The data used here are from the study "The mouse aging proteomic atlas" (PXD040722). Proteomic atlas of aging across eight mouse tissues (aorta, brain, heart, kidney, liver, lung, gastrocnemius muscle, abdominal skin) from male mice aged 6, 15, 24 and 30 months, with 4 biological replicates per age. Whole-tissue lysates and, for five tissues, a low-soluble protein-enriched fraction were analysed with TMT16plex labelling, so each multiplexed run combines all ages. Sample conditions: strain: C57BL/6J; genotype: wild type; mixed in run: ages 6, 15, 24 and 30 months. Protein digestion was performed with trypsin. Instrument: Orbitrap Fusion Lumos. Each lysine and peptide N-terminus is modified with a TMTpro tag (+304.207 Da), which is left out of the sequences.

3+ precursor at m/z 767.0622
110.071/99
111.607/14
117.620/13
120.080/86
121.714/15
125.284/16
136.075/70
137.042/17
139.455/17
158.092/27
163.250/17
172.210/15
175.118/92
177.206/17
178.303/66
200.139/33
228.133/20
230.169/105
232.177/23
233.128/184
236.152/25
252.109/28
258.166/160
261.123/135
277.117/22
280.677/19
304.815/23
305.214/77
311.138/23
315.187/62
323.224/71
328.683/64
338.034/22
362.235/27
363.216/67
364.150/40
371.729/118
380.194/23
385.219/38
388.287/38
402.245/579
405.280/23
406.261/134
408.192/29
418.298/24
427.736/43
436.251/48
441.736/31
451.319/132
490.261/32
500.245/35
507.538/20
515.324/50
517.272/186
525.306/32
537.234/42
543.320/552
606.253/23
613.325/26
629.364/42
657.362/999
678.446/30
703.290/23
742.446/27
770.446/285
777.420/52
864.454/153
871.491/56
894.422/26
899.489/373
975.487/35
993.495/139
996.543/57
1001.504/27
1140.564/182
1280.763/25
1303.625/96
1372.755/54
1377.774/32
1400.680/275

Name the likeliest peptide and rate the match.
- THNLEPYFESFIN(deam)NLR (0.99)

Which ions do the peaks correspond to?
657.36: b3
402.25: y3
543.32: b2
899.49: b5
770.45: b4
1400.68: y11
517.27: y4
233.13: int. PY-CO
1140.56: y9
864.45: y7
993.50: y8
261.12: int. PY
406.26: b1
110.07: H immonium
1303.63: y10
175.12: y1
120.08: F immonium
305.21: whole tag
136.08: Y immonium
996.54: b6
871.49: a5
777.42: y6
515.32: a2
537.23: int. EPYF
629.36: a3
364.15: int. FES
385.22: y3-NH3
975.49: y8-H2O
500.25: y4-NH3
200.14: int. NL-CO
490.26: b6-NH3^2+
525.31: b2-H2O
441.74: b5-NH3^2+
408.19: int. PYF
252.11: int. HN
742.45: a4
158.09: y1-NH3
613.33: y5-NH3
311.14: int. YF
277.12: int. FE
228.13: int. NL

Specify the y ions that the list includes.
y1, y3, y4, y6, y7, y8, y9, y10 and y11.

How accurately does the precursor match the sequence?
Referenced to the computed m/z of 767.0608, the error is +1.8 ppm.

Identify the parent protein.
Keratin, type II cytoskeletal 1 (KRT1, P04264, Homo sapiens), residues 224 to 239.

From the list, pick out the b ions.
b1, b2, b3, b4, b5 and b6.